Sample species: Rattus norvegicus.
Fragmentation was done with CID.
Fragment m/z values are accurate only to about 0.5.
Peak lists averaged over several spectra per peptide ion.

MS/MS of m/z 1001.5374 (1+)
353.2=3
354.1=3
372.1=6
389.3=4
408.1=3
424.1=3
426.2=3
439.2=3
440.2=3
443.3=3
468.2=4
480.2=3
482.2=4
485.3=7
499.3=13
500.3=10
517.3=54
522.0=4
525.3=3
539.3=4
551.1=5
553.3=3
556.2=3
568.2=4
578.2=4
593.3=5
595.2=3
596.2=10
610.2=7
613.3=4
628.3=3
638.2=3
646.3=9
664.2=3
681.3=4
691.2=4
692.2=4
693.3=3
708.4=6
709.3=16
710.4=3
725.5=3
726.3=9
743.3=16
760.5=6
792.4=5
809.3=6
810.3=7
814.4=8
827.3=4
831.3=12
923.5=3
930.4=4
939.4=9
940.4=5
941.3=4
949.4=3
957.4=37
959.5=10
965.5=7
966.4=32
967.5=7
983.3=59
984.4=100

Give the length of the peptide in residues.
Its length is 9 residues.

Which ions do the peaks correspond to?
984.4 is precursor-17 | 983.3 is precursor-18 | 517.3 is y4 | 743.3 is y6-17 | 499.3 is y4-18 | 831.3 is y7 | 726.3 is b7 | 646.3 is y5

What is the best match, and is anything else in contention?
AVANEQLTR
How sure: 99%
Other possibilities: none in contention

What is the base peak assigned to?
The ion precursor-17 gives the peak at m/z 984.4; it corresponds to the whole peptide after loss of ammonia.

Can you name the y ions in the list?
y4, y5 and y7.

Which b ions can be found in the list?
b7.